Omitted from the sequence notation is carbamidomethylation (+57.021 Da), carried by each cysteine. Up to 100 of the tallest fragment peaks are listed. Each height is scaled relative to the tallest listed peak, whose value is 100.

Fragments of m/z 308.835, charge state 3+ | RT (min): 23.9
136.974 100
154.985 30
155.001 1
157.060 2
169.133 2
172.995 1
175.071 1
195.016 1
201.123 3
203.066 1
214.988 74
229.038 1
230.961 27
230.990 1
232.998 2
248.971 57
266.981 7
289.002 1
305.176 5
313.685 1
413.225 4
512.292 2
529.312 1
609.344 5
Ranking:
1. SDLPVHTR (fairly confident)
Mods: none; Chemical formula: C39H65N13O13; Calculated monoisotopic mass: 923.4825 Da; Intensity explained: 5%; Cleavages seen: 4 of 7; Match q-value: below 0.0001; Species: Homo sapiens; Neutral mass: 923.483 Da
Annotated peaks: y3 at 413.225, y4 at 512.292, y5 at 609.344, y5^2 at 305.176, b2 at 203.066, a2 at 175.071

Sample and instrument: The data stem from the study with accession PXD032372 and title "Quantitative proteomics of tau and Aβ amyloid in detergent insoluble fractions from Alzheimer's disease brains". The specimen is from Homo sapiens. Sample details: material: frontal cortex; clinical group: Alzheimer's disease. Proteolysis: trypsin. Which instrument and fragmentation? Orbitrap Eclipse and HCD.